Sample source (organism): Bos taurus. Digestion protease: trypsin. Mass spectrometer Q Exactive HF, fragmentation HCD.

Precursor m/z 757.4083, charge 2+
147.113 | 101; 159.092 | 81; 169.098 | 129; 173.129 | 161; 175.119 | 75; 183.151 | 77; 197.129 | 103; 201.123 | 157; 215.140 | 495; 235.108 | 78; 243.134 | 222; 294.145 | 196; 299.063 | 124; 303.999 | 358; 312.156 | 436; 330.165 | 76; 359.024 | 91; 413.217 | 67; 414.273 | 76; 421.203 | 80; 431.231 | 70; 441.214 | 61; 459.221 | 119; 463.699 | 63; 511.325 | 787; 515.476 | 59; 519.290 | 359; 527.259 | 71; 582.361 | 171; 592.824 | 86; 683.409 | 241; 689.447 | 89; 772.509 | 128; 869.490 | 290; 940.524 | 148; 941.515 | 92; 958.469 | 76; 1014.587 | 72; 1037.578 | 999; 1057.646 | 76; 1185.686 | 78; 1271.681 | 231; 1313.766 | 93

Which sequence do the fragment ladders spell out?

The precursor at m/z 757.4083, charge 2+, has a neutral mass of 1512.802 Da.

y ladder, read from the C-terminal end, beginning with water plus a proton (19.018):
y1 147.113: +128.095 = K
y? 414.273: +267.160 = an unassigned stretch
y? 511.325: +97.052 = P
y? 582.361: +71.036 = A
y? 683.409: +101.048 = T
y? 869.490: +186.081 = W
y? 940.524: +71.034 = A
y? 1037.578: +97.054 = P
y? 1271.681: +234.103 = a gap that fits A + Y, or F + S, or H + P (order open)
Gap between the last y ion and the whole peptide (MH+): 242.13 = a gap that fits E + L/I, or K + N (order open)

The b series is read from the N-terminus and starts from a proton (1.007):
b2 243.134: +242.127 = a gap that fits E + L/I, or K + N (order open)
b3 330.165: +87.031 = S

Given the precursor mass, the b ion at 330.165 and the y ion at 1037.578 break bonds that are 147.07 apart: F

Reading, N- to C-terminus: <242.127>SFPAWTAP<267.160>K (unresolved stretches are given as masses).

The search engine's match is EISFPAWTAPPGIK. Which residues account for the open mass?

- EI: calculated 242.127, observed 242.127
- PGI: calculated 267.158, observed 267.160
Whole peptide: calculated 1512.798 Da, measured 1512.802.

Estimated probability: 99%
Fragment annotation: 1037.578 is y10, 511.325 is y5, 215.140 is a2, 312.156 is b3-18, 519.290 is y10^2, 869.490 is y8, 683.409 is y7, 1271.681 is y12, 243.134 is b2, 582.361 is y6, 173.129 is int. IS-28, 201.123 is int. IS, 940.524 is y9, 169.098 is int. PA, 459.221 is b4-18, 147.113 is y1, 592.824 is y11^2, 159.092 is imm(W), 235.108 is int. SF, 330.165 is b3, 414.273 is y4, 527.259 is int. PAWTA